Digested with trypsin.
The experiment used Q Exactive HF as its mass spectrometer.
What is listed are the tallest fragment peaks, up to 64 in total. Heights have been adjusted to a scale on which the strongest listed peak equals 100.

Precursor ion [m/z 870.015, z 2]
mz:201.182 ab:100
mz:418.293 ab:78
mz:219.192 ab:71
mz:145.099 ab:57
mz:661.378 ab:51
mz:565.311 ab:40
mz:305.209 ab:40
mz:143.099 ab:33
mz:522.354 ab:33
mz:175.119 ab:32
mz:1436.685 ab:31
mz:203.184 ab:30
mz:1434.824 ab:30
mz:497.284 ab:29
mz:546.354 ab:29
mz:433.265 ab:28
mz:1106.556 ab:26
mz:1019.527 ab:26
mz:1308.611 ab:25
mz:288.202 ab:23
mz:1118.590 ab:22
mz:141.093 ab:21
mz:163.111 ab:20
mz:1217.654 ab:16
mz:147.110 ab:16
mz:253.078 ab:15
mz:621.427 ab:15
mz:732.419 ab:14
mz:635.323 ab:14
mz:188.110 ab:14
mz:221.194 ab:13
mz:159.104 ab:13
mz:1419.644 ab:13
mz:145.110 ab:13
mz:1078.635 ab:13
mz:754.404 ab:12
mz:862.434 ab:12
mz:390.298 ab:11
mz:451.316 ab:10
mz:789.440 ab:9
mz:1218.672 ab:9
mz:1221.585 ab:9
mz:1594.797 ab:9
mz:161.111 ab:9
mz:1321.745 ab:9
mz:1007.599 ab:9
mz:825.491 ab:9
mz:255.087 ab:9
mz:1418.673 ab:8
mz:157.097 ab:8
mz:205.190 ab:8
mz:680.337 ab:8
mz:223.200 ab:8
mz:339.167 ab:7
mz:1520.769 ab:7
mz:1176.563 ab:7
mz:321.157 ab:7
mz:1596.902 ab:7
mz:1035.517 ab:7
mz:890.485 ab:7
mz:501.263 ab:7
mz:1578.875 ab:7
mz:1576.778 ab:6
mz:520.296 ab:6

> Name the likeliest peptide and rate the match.
(+304.21)-IQDAGTEVVK(+304.21)A
Est. probability: 99%

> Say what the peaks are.
418.293 is b1, 661.378 is b3, 305.209 is tag ion, 522.354 is y2, 546.354 is b2, 1019.527 is b7, 1118.590 is b8, 1217.654 is b9, 621.427 is y3, 732.419 is b4, 1078.635 is y8, 390.298 is a1, 789.440 is b5, 1007.599 is y7, 825.491 is b10++, 890.485 is b6

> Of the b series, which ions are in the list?
b1, b2, b3, b4, b5, b6, b7, b8, b9 and b10.